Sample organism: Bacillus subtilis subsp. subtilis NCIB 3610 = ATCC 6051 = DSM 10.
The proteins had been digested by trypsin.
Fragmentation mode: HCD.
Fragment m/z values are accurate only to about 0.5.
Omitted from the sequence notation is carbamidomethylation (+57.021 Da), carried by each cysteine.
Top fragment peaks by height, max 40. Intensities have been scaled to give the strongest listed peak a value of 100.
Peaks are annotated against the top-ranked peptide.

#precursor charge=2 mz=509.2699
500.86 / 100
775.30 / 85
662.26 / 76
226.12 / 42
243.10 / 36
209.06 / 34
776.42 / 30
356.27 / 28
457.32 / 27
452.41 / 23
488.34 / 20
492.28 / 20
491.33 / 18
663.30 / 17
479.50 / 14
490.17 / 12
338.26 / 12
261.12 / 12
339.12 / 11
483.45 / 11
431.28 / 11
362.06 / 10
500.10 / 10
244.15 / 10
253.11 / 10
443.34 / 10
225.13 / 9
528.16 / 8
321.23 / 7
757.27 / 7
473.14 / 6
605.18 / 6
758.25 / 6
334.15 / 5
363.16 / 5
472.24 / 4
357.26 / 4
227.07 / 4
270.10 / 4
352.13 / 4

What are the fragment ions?
225.13 b2-H2O | 226.12 b2-NH3 | 243.10 b2 | 261.12 y2 | 338.26 b3-H2O | 356.27 b3 | 357.26 b3 isotope | 362.06 y3 | 443.34 y8-H2O++ | 452.41 y8++ | 472.24 y4-H2O | 473.14 y4-NH3 | 490.17 y4 | 500.10 prec-H2O++ | 528.16 b5 | 605.18 y5 | 662.26 y6 | 663.30 y6 isotope | 775.30 y7 | 776.42 y7 isotope

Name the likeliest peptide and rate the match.
NKLGDQTNK [near certain, 99%]

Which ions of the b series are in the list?
b2, b3 and b5.

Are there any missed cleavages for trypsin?
Yes, 1: after K2.

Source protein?
Probable siderophore-binding lipoprotein YfiY (yfiY, O31567), residues 183 to 191.

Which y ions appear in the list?
y2, y3, y4, y5, y6, y7 and y8.